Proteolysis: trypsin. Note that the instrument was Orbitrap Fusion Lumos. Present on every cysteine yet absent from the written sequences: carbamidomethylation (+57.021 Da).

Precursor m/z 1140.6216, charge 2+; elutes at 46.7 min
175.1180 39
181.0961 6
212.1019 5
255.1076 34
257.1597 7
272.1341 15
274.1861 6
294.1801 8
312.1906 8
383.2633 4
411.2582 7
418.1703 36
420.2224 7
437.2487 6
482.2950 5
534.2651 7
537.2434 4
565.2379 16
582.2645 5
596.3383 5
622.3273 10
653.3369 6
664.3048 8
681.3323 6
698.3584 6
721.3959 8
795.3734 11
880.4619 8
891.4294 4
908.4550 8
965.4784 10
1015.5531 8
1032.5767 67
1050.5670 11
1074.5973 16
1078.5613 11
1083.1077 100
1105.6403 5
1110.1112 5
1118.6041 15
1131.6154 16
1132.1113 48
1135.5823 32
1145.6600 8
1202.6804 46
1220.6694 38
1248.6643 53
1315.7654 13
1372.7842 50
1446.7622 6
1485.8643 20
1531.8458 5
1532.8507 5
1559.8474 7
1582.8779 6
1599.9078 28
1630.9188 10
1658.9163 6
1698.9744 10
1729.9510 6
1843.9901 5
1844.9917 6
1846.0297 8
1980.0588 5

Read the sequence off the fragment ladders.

Precursor m/z 1140.6216 at 2+ works out to 2279.229 Da neutral mass.

y series (read from the C-terminus; start 19.018, water plus a proton):
y1 175.1180: +156.1002 = R
y2 274.1861: +99.0681 = V
y3 437.2487: +163.0626 = Y
y5 622.3273: +185.0786 = maybe A + N, or G + Q; order not shown
y6 721.3959: +99.0686 = V
y ion 1032.5767: +311.1808 = an unread stretch
y ion 1145.6600: +113.0833 = L/I
y ion 1202.6804: +57.0204 = G
y ion 1315.7654: +113.0850 = L/I
y ion 1372.7842: +57.0188 = G
y ion 1485.8643: +113.0801 = L/I
y ion 1599.9078: +114.0435 = N
y ion 1698.9744: +99.0666 = V
Taking the last y ion from MH+ leaves 581.26 = an unread stretch

b series read N-terminus first; origin at a proton (1.007):
b2 272.1341: +271.1268 = maybe D + R; order not shown
b4 582.2645: +310.1304 = maybe F + Y; order not shown
b5 681.3323: +99.0678 = V
b6 795.3734: +114.0411 = N
b7 908.4550: +113.0816 = L/I
b8 965.4784: +57.0234 = G
b9 1078.5613: +113.0829 = L/I
b10 1135.5823: +57.0210 = G
b11 1248.6643: +113.0820 = L/I
b13 1446.7622: +198.0979 = maybe P + T; order not shown
b14 1559.8474: +113.0852 = L/I
b15 1658.9163: +99.0689 = V
b16 1729.9510: +71.0347 = A
b17 1843.9901: +114.0391 = N
Gap from the last b ion to MH+ - H2O: 418.24 = an unread stretch

What the steps support is [271.1268 Da][310.1304 Da]VNLGLGL[198.0979 Da]LVANYVR; they leave the rest open. Read L as L or I.

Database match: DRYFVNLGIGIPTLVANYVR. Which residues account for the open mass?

271.1268 = DR (calculated 271.128)
310.1304 = YF (calculated 310.132)
198.0979 = PT (calculated 198.100)
Total: 2279.243 Da calculated, 2279.229 Da from the precursor.

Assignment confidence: 99%
Assignments: 175.12 is y1; 255.11 is b2-17; 257.16 is y2-17; 272.13 is b2; 274.19 is y2; 294.18 is int IPT-18; 312.19 is int IPT; 411.26 is int PTLV; 418.17 is b3-17; 420.22 is y3-17; 437.25 is y3; 482.30 is int PTLVA; 534.27 is y4-17; 565.24 is b4-17; 582.26 is b4; 596.34 is int PTLVAN; 622.33 is y5; 653.34 is a5; 664.30 is b5-17; 681.33 is b5; 721.40 is y6; 795.37 is b6; 880.46 is a7; 891.43 is b7-17; 908.46 is b7; 965.48 is b8; 1015.55 is y9-17; 1032.58 is y9; 1050.57 is a9; 1074.60 is y19-17^2+; 1078.56 is b9; 1083.11 is y19^2+; 1131.62 is p-18^2+; 1132.11 is p-17^2+; 1135.58 is b10; 1145.66 is y10; 1202.68 is y11; 1220.67 is a11; 1248.66 is b11; 1315.77 is y12; 1372.78 is y13; 1446.76 is b13; 1485.86 is y14; 1531.85 is a14; 1532.85 is a14 M+1; 1559.85 is b14; 1582.88 is y15-17; 1599.91 is y15; 1630.92 is a15; 1658.92 is b15; 1698.97 is y16; 1729.95 is b16; 1843.99 is b17; 1844.99 is b17 M+1